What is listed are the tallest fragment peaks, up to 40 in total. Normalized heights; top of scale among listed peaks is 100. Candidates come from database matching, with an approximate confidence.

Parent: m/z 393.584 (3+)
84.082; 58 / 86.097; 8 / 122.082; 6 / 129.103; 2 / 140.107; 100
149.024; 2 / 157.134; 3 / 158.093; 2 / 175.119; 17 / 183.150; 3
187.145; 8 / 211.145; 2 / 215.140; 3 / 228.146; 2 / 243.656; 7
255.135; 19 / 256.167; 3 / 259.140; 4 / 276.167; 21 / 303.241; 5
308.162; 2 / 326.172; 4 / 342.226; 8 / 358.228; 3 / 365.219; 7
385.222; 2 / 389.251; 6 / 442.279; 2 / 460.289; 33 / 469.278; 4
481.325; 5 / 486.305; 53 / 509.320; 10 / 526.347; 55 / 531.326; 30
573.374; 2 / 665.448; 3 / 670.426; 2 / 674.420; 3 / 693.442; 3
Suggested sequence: RAPK(prop)K(prop)PLTR
Est. probability: 0.90
Formula: C53H95N17O13
Calculated mass: 1177.7295 Da
Explained intensity: 29%
Backbone bonds with an ion: 6 of 8
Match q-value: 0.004
Protein match: Lamina-associated polypeptide 2, isoforms beta/gamma (TMPO, P42167)
Organism: Homo sapiens
Precursor neutral mass: 1177.730 Da
Ions assigned:
86.10,immonium L/I
158.09,y1-NH3
175.12,y1
228.15,b2
243.66,y4²⁺
259.14,y2-NH3
276.17,y2
389.25,y3
469.28,y4-NH3
481.33,a4
486.31,y4
509.32,b4
665.45,a5
670.43,y5
693.44,b5

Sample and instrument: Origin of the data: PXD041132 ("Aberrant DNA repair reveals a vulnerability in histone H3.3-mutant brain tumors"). The sample was prepared from Homo sapiens. Sample conditions: strain: U2OS; material: cells (histone gel bands from total extract). Proteolytic enzyme: trypsin. Peptides were fragmented with HCD and the spectra were recorded on Q Exactive HF.